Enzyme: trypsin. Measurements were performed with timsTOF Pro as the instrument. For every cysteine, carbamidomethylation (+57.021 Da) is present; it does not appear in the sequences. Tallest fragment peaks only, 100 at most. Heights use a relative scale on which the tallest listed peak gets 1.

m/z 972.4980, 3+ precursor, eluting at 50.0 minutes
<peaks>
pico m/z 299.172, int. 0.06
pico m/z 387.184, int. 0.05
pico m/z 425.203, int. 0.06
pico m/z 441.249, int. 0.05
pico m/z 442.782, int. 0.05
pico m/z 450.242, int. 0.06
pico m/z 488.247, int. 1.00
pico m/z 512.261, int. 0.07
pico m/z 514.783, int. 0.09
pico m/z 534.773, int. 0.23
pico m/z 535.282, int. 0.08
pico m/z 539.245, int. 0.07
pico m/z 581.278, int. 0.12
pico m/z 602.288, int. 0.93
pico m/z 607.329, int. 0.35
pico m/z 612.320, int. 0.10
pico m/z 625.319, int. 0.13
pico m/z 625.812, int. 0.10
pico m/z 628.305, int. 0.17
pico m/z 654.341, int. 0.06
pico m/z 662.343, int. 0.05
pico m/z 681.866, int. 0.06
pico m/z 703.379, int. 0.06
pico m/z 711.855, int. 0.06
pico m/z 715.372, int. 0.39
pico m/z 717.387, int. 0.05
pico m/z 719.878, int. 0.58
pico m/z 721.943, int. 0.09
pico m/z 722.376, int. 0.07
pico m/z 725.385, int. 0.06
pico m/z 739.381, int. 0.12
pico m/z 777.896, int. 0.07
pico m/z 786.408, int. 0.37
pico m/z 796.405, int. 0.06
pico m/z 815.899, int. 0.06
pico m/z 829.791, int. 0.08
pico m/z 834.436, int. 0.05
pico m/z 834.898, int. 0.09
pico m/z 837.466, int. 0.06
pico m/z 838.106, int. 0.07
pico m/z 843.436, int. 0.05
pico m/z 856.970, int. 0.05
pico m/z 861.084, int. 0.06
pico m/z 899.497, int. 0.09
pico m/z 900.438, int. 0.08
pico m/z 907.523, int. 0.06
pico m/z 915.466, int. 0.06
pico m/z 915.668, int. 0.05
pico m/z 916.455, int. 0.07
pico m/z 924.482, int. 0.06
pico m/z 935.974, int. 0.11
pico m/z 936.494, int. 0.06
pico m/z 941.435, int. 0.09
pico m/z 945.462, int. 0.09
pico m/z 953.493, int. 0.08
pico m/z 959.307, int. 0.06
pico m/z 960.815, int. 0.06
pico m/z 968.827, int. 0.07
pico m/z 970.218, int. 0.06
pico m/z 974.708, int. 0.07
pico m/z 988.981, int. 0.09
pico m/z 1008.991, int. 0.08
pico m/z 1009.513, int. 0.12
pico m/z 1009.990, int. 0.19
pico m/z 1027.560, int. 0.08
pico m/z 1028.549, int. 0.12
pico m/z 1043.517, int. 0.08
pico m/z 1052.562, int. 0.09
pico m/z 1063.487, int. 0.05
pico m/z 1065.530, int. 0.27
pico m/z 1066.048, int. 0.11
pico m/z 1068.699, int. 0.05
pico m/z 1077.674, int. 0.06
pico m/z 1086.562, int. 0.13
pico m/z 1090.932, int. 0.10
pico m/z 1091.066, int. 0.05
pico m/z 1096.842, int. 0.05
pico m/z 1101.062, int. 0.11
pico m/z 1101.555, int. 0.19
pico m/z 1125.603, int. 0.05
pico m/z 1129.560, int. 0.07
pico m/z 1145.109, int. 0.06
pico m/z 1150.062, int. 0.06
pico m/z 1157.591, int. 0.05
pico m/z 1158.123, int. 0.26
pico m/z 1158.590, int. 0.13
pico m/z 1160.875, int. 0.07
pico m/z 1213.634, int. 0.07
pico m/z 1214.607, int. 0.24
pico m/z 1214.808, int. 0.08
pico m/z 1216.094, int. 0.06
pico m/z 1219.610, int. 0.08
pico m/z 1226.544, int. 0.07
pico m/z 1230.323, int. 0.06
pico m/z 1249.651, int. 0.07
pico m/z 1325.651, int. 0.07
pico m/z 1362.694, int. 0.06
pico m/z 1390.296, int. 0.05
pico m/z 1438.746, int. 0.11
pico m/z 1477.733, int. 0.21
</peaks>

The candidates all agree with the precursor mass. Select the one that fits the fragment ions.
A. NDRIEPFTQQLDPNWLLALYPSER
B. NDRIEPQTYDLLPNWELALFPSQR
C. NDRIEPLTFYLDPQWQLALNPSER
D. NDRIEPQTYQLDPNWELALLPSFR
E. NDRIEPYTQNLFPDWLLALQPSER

NDRIEPLTFYLDPQWQLALNPSER (C). b and y ions matched to peaks: 5 for A, 1 for B, 24 for C, 1 for D and 5 for E.

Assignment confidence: 0.99
Peak identities:
int ALN: 299.172
y8-H2O++: 441.249
y4: 488.247
b9-H2O++: 534.773
y5: 602.288
y10++: 607.329
b10++: 625.319
b5: 628.305
y11-H2O++: 662.343
b11++: 681.866
y6: 715.372
y12++: 719.878
b12++: 739.381
y7: 786.408
y8: 899.497
y15++: 915.466
b15-H2O++: 935.974
y16++: 988.981
b16++: 1008.991
y9: 1027.560
b17++: 1065.530
b9: 1086.562
b18++: 1101.062
b18++ M+1: 1101.555
b19++: 1157.591
y10: 1213.634
b20++: 1214.607
b11: 1362.694
y12: 1438.746
b12: 1477.733